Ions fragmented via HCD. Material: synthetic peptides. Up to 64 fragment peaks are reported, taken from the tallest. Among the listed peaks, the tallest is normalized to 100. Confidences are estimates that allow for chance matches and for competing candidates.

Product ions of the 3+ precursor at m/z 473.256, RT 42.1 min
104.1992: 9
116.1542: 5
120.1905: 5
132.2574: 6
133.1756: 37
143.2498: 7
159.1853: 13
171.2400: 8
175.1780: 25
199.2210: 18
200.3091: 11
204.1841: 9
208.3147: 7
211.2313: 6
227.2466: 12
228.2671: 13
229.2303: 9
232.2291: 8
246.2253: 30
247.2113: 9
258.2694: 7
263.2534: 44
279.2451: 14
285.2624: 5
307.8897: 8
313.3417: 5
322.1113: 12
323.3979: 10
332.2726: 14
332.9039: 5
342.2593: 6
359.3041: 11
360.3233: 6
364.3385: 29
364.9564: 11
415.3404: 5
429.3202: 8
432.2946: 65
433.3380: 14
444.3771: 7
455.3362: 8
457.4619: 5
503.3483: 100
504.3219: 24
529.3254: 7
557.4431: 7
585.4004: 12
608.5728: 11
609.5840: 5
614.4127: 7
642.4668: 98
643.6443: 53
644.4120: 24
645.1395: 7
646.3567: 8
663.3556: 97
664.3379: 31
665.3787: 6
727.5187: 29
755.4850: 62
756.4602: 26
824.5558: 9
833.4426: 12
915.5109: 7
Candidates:
- MARLLGLC(+57.02)AWAR: 0.60
Precursor neutral mass: 1416.746 Da
Identified fragments: no assignments